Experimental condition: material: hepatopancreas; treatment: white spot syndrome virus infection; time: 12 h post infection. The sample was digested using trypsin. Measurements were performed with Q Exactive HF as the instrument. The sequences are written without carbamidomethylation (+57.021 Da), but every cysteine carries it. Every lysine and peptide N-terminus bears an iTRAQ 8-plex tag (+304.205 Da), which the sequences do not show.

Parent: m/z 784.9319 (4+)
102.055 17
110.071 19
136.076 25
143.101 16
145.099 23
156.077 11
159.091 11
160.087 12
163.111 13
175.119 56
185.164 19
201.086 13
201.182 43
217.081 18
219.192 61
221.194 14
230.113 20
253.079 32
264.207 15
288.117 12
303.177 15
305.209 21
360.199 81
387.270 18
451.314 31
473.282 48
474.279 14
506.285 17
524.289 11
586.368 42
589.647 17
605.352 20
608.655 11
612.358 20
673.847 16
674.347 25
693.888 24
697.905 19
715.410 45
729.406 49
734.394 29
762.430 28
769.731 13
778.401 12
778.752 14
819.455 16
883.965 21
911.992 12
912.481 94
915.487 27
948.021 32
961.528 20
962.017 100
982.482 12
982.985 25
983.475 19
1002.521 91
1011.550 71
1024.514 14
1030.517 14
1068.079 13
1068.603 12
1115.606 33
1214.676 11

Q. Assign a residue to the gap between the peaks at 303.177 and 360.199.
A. Observed difference: 57.022. Matching residue: glycine (G). Residue mass: 57.021.

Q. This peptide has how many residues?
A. Peptide length = 23 residues.

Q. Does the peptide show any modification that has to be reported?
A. None.

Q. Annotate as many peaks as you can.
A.
y1 +R: 175.119
y2 +Q: 303.177
y3 +G: 360.199
y4 +L: 473.282
y5 +L: 586.368
y6 +E: 715.410
y8 +EA: 915.487
y9 +S: 1002.521
y10 +I: 1115.606
y11 +V: 1214.676
b2 +SN: 506.285
b3 +V: 605.352
b4 +E: 734.394
b7 2+ +IDK: 697.905
b8 2+ +E: 762.430
b9 2+ +N: 819.455
b10 2+ +E: 883.965
b11 2+ +G: 912.481
b12 2+ +V: 962.017
b13 2+ +V: 1011.550
EA internal: 201.086
SE internal: 217.081
SEA internal: 288.117
imm. E: 102.055

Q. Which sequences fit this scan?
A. SNVEIDKENEGVVISEAELLGQR
Estimated probability: 0.99

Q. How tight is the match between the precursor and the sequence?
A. Expected m/z 784.9291; deviation +3.6 ppm.

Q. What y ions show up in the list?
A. y1, y2, y3, y4, y5, y6, y8, y9, y10 and y11.